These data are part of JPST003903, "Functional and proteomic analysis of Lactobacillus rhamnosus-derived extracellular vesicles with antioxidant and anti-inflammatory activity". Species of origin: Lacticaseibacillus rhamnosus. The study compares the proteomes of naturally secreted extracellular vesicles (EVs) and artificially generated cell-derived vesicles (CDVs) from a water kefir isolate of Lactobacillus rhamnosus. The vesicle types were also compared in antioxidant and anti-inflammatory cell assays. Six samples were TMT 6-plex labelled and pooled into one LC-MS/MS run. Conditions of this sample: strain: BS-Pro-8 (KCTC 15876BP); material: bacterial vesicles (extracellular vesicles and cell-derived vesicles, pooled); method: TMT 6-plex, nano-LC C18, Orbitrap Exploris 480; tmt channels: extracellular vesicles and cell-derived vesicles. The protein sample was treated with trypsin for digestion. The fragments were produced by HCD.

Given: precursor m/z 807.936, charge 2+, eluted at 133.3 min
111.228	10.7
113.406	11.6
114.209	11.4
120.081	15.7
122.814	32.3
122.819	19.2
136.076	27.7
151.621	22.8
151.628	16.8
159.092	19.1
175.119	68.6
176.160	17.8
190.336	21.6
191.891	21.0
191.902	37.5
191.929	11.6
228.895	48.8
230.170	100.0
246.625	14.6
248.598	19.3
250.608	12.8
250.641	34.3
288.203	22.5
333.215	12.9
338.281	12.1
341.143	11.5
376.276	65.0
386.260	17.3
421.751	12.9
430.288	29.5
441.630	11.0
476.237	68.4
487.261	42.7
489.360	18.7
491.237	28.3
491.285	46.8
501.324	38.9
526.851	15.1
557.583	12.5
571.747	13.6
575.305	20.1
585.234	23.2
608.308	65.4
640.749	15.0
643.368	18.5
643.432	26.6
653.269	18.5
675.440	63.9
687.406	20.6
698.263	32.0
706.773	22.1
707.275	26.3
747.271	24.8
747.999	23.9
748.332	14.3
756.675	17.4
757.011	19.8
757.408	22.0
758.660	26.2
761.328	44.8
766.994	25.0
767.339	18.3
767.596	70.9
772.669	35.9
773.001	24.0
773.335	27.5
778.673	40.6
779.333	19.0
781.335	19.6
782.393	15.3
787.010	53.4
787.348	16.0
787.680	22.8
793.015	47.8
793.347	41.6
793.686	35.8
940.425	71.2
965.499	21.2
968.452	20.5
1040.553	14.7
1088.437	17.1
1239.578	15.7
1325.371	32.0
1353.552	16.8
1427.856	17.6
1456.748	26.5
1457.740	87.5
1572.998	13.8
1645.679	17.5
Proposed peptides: {"[+229.1629]-MDVSYDWLK[+229.1629]": "very high"}
PTMs: a TMT 6/10/11-plex tag on the N-terminus and a TMT 6/10/11-plex tag on K9
Chemical formula: C69[13C]8H117N13[15N]2O20S
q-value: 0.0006
From protein: Phenylalanine--tRNA ligase beta subunit (pheT, A0AAX0K2J0)
Location: 1-9
Taxon: Lacticaseibacillus rhamnosus
Annotation:
- y1+, 376.276
- y2+, 489.360
- y3+, 675.440
- y6+, 1040.553
- b2+, 476.237
- b3+, 575.305
- b6+, 940.425
- b8+, 1239.578
- a1+, 333.215
- imm. Y, 136.076
- imm. W, 159.092
- cleaved tag, 230.170